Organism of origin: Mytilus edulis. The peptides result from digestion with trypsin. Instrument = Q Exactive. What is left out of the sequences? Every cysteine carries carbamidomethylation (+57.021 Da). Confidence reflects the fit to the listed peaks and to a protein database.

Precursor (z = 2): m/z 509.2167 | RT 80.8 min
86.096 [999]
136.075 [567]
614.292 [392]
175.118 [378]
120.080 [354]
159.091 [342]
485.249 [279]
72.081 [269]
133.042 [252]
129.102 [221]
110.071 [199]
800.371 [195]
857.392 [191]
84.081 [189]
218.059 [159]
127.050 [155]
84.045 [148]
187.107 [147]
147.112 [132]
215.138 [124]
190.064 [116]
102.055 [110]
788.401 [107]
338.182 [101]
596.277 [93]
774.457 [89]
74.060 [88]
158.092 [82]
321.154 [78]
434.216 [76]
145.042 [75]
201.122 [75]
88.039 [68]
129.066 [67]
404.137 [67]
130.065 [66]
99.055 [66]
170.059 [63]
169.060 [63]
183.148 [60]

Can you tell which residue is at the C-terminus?
R, that is, arginine.

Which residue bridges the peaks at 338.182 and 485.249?
Gap of 147.067 observed, consistent with residue mass 147.068 for phenylalanine (F).

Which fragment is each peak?
136.075	Imm-Y
614.292	y4
175.118	y1
120.080	Imm-F
159.091	Imm-W
485.249	y3
133.042	a1
800.371	y5
857.392	y6
218.059	b2
84.045	Imm-E-H2O
190.064	a2
102.055	Imm-E
338.182	y2
596.277	y4-H2O
158.092	y1-NH3
321.154	y2-NH3
404.137	b3

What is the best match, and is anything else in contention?
1. CGWEFYR, probability 99%